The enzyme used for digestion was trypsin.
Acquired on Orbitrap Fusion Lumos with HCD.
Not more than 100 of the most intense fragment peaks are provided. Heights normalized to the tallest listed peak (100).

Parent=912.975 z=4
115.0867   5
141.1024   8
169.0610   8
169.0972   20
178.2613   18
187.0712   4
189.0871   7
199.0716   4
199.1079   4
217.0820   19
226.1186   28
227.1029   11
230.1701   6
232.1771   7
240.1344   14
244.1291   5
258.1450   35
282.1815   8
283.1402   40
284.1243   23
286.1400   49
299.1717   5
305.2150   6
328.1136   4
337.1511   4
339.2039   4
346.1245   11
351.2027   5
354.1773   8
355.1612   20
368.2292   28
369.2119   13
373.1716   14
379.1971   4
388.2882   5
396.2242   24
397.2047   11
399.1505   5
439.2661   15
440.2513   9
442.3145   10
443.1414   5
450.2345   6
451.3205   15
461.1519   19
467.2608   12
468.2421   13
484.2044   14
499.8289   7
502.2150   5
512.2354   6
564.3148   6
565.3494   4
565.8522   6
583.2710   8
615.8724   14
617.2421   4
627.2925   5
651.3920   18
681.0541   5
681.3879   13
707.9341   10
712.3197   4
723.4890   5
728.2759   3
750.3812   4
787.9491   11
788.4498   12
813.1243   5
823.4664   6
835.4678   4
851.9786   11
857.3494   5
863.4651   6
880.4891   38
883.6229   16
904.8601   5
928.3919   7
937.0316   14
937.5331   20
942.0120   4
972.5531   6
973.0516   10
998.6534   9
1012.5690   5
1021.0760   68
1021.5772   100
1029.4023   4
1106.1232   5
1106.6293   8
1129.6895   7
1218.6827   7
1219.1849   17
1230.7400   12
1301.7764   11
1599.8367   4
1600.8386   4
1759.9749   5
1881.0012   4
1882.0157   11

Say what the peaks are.
m/z 451.3205: y1 +K[TMTpro]
m/z 883.6229: y2 +K[TMTpro]
m/z 442.3145: y2++
m/z 998.6534: y3 +D
m/z 499.8289: y3++
m/z 1129.6895: y4 +M
m/z 565.3494: y4++
m/z 1230.7400: y5 +T
m/z 615.8724: y5++
m/z 1301.7764: y6 +A
m/z 651.3920: y6++
m/z 707.9341: y7++ +L
m/z 787.9491: y8++ +C[Carbamidomethyl]
m/z 823.4664: y9++ +A
m/z 851.9786: y10++ +G
m/z 1759.9749: y11 +G
m/z 880.4891: y11++
m/z 937.0316: y12++ +L
m/z 972.5531: y13++ +A
m/z 1021.0760: y14++ +P
m/z 681.0541: y14+++
m/z 1106.1232: y16++ +GL
m/z 1218.6827: y18++ +PQ
m/z 187.0712: b2 +[Acetyl]-SG
m/z 286.1400: b3 +V
m/z 373.1716: b4 +S
m/z 502.2150: b5 +E
m/z 1029.4023: b10
m/z 1012.5690: y14-NH3++
m/z 169.0610: b2-H2O
m/z 355.1612: b4-H2O
m/z 484.2044: b5-H2O
m/z 728.2759: b7-H2O
m/z 258.1450: a3
m/z 226.1186: internal-GVS-H2O
m/z 244.1291: internal-GVS
m/z 282.1815: internal-LAP
m/z 283.1402: internal-PQG
m/z 284.1243: internal-PEG
m/z 299.1717: internal-QGL
m/z 328.1136: internal-SEE-H2O
m/z 339.2039: internal-GLAP
m/z 346.1245: internal-SEE
m/z 354.1773: internal-APQG
m/z 396.2242: internal-PQGL
m/z 399.1505: internal-DPEG
m/z 461.1519: internal-SEED
m/z 467.2608: internal-PALGGA
m/z 564.3148: internal-PQGLPA
m/z 305.2150: whole tag
m/z 565.8522: y4++ isotope
m/z 788.4498: y8++ isotope
m/z 937.5331: y12++ isotope
m/z 973.0516: y13++ isotope
m/z 1021.5772: y14++ isotope
m/z 1106.6293: y16++ isotope
m/z 1219.1849: y18++ isotope

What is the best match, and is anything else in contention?
[Acetyl]-SGVSEEDPEGLAPQGLPALGGAC[Carbamidomethyl]LATMDK[TMTpro]K[TMTpro]
Conf.: 99%

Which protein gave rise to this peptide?
Myosin light chain kinase 3 (Mylk3, Q3UIZ8), residues 2 to 31.

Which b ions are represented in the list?
b2, b3, b4, b5 and b10.